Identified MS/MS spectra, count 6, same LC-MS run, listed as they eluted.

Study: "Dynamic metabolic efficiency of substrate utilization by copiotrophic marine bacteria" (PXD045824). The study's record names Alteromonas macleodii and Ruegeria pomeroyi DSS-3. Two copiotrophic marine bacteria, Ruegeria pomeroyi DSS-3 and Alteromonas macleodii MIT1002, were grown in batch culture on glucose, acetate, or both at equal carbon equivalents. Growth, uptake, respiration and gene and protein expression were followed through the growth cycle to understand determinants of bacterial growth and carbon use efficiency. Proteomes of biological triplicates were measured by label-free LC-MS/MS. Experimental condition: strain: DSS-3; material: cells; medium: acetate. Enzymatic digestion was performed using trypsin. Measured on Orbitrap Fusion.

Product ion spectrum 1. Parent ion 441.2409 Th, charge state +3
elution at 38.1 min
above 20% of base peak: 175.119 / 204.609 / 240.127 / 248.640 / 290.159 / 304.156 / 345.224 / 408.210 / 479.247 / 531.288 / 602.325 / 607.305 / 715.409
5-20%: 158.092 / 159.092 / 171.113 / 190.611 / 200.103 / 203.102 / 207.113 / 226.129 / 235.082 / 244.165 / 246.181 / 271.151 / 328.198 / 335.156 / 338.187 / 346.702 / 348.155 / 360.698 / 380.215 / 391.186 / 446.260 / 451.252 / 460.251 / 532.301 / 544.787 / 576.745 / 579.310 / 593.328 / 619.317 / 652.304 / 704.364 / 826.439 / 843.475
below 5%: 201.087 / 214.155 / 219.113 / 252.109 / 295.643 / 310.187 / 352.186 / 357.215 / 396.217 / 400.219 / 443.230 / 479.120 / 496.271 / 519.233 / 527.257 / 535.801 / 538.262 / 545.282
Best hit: RNHAQLAADGIR
Certainty: firm, 99%
Close rivals: none found
Chemical formula: C54H92N22O17; Monoisotopic mass: 1320.7011 Da; Precursor mass error: -0.2 ppm; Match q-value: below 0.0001; Species: Ruegeria pomeroyi
Fragment ions:
- y1-NH3+, 158.092
- int(GI), 171.113
- y1+, 175.119
- int(AQ), 200.103
- b3++, 204.609
- b4++, 240.127
- int(NH), 252.109
- b2+, 271.151
- b5-NH3++, 295.643
- b5++, 304.156
- y3-NH3+, 328.198
- y3+, 345.224
- b6-NH3++, 352.186
- b6++, 360.698
- a3+, 380.215
- b3-NH3+, 391.186
- b7++, 396.217
- b3+, 408.210
- a4+, 451.252
- y4+, 460.251
- b4+, 479.247
- y5+, 531.288
- a5+, 579.310
- y6+, 602.325
- b5+, 607.305
- y7+, 715.409
- y8-NH3+, 826.439
- y8+, 843.475

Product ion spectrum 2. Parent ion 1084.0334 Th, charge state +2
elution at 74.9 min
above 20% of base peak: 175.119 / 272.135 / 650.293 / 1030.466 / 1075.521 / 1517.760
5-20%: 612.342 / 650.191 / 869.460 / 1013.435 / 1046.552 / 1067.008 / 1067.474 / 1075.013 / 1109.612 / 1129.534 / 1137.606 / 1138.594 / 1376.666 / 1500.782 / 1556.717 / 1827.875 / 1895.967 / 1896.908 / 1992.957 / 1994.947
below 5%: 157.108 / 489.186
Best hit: RDLINPSQNVPAPDMGTGER
Certainty: good, 90%
Close rivals: none found
Chemical formula: C89H147N29O32S; Monoisotopic mass: 2166.0488 Da; Precursor mass error: +1.6 ppm; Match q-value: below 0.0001; Species: Ruegeria pomeroyi
Fragment ions:
- y1-H2O+, 157.108
- y1+, 175.119
- b2+, 272.135
- b5+, 612.342
- y6+, 650.293
- y10-NH3+, 1013.435
- y10+, 1030.466
- p-H2O++, 1075.013
- p-NH3++, 1075.521
- a10+, 1109.612
- y11+, 1129.534
- b10+, 1137.606
- b14+, 1517.760
- b19+, 1992.957

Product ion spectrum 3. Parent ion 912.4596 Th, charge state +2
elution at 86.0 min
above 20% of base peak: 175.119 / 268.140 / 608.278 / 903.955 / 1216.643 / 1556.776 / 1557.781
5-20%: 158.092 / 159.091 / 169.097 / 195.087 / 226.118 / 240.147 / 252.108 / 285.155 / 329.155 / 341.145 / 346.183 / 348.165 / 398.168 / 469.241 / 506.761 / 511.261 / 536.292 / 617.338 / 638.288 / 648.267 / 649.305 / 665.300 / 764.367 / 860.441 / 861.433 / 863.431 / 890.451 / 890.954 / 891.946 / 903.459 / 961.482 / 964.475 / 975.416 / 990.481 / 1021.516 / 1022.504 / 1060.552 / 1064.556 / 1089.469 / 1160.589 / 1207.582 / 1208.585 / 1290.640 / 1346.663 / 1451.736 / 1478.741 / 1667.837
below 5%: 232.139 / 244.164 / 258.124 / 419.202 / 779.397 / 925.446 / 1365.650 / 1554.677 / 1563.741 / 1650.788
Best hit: (-17.03)-QRPAGDGVVTGWGTINGR
Certainty: firm, 99%
Close rivals: none found
Chemical formula: C78H122N26O25; Monoisotopic mass: 1822.9074 Da; Precursor mass error: -1.5 ppm; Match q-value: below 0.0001; Species: Ruegeria pomeroyi
Fragment ions:
- y1-NH3+, 158.092
- immonium W, 159.091
- int(PA), 169.097
- y1+, 175.119
- int(PAG), 226.118
- y2+, 232.139
- a2+, 240.147
- b2+, 268.140
- int(ING), 285.155
- y3-NH3+, 329.155
- int(PAGD), 341.145
- y3+, 346.183
- b3-NH3+, 348.165
- int(PAGDG), 398.168
- b4-NH3+, 419.202
- b11++, 511.261
- b6+, 608.278
- y6+, 617.338
- b7-NH3+, 648.267
- b7+, 665.300
- b8+, 764.367
- y8+, 860.441
- b9+, 863.431
- p-H2O++, 903.459
- p-NH3++, 903.955
- y9+, 961.482
- b10+, 964.475
- b11+, 1021.516
- y10+, 1060.552
- b12+, 1207.582
- y12+, 1216.643
- b14+, 1365.650
- b15+, 1478.741
- y16+, 1556.776
- y16+ 13C, 1557.781

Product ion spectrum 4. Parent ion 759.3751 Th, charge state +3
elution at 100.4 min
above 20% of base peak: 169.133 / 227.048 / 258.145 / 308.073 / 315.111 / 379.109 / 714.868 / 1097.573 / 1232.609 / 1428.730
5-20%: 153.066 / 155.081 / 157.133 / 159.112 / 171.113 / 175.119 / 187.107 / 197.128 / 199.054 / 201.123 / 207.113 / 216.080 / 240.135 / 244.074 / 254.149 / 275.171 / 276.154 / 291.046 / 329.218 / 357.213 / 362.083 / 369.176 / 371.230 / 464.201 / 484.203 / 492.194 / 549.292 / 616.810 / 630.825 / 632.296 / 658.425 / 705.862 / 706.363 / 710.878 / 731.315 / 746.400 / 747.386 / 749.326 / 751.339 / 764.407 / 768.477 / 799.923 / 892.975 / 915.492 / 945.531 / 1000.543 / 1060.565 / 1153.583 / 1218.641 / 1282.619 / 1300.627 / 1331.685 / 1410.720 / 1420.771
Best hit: C(+57.02)M(+15.99)AISVAVPVGDDTADRLIEK
Certainty: good, 90%
Close rivals: none found
Chemical formula: C95H162N26O34S2; Monoisotopic mass: 2275.1188 Da; Precursor mass error: -6.7 ppm; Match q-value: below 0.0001; Species: Ruegeria pomeroyi
Fragment ions:
- int(SV-CO), 159.112
- int(VP-CO), 169.133
- int(VA), 171.113
- int(SV), 187.107
- int(VP), 197.128
- int(IS), 201.123
- b2-CH4SO+, 244.074
- int(PVG), 254.149
- y2-H2O+, 258.145
- y2+, 276.154
- b2+, 308.073
- b3-CH4SO+, 315.111
- int(SVAV), 357.213
- int(PVGD), 369.176
- y3-H2O+, 371.230
- b3+, 379.109
- a4+, 464.201
- int(PVGDD), 484.203
- b4+, 492.194
- y11++, 616.810
- y5+, 658.425
- y13-H2O++, 705.862
- y13-NH3++, 706.363
- y13++, 714.868
- b7-H2O+, 731.315
- b7+, 749.326
- y14++, 764.407
- y15++, 799.923
- y17++, 892.975
- y8+, 945.531
- y9+, 1060.565
- y11+, 1232.609
- y12+, 1331.685
- y13-H2O+, 1410.720
- y13+, 1428.730

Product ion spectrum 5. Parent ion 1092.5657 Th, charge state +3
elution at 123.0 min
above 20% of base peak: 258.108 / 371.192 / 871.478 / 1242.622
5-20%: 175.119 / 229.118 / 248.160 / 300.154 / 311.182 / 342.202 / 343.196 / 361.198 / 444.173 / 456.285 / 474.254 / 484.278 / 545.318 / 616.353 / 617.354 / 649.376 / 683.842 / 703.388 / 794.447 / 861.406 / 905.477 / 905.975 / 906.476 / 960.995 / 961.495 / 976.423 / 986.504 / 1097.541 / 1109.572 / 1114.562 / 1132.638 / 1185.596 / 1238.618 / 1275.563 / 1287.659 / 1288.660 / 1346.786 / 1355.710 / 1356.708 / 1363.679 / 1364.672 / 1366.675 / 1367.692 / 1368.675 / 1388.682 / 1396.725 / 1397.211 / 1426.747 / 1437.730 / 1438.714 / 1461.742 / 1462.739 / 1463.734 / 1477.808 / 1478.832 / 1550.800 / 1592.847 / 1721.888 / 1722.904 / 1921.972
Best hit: LDAALPGRPIQTLMDEQAIGAQDPASAALWR
Certainty: firm, 99%
Close rivals: none found
Chemical formula: C143H231N41O45S; Monoisotopic mass: 3274.6768 Da; Precursor mass error: -0.5 ppm; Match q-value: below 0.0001; Species: Ruegeria pomeroyi
Fragment ions:
- y1+, 175.119
- b2+, 229.118
- int(EQ), 258.108
- b3+, 300.154
- int(PGR), 311.182
- y6-H2O++, 343.196
- y2+, 361.198
- b4+, 371.192
- int(DEQA), 444.173
- a5+, 456.285
- b5+, 484.278
- y4+, 545.318
- y5+, 616.353
- b12++, 617.354
- int(PGRPIQ), 649.376
- y6+, 703.388
- b8+, 794.447
- y8+, 871.478
- b18++, 960.995
- b18++ 13C, 961.495
- y9+, 986.504
- y10-NH3+, 1097.541
- y10+, 1114.562
- b11+, 1132.638
- y11+, 1185.596
- y12+, 1242.622
- b13+, 1346.786
- y13+, 1355.710
- y13+ 13C, 1356.708
- y26++, 1396.725
- y14+, 1426.747
- b14+, 1477.808
- b15+, 1592.847
- b16+, 1721.888
- b16+ 13C, 1722.904

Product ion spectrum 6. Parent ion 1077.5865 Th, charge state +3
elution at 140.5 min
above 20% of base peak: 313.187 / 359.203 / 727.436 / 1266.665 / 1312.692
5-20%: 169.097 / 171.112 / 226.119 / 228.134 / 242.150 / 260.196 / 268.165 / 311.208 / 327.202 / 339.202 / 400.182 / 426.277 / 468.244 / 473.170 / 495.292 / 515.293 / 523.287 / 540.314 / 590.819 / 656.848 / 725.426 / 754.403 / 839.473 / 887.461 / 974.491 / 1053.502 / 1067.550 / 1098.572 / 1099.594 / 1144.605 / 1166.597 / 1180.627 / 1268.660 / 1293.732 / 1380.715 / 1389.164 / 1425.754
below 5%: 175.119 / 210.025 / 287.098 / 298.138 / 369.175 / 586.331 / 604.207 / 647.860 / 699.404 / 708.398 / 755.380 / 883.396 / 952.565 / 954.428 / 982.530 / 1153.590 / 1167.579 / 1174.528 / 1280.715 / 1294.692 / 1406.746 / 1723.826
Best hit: AVAALNPAPDFLLIDGNLIPAGLSC(+57.02)PAEAVIK
Certainty: firm, 99%
Close rivals: none found
Chemical formula: C147H240N36O43S; Monoisotopic mass: 3229.7421 Da; Precursor mass error: -1.4 ppm; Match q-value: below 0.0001; Species: Ruegeria pomeroyi
Fragment ions:
- int(PA), 169.097
- b2+, 171.112
- int(PAG), 226.119
- int(LN), 228.134
- b3+, 242.150
- y2+, 260.196
- int(DGN), 287.098
- int(PAE), 298.138
- b4+, 313.187
- int(IPAG), 339.202
- int(PAEA), 369.175
- int(IDGN), 400.182
- b5+, 426.277
- int(PAEAV), 468.244
- b6-NH3+, 523.287
- b6+, 540.314
- y13++, 656.848
- int(PDFLLI), 699.404
- b8+, 708.398
- y7+, 727.436
- y8+, 887.461
- y9+, 974.491
- b11+, 1067.550
- y11+, 1144.605
- b12+, 1180.627
- b13+, 1293.732
- y13-H2O+, 1294.692
- y13+, 1312.692
- y14+, 1425.754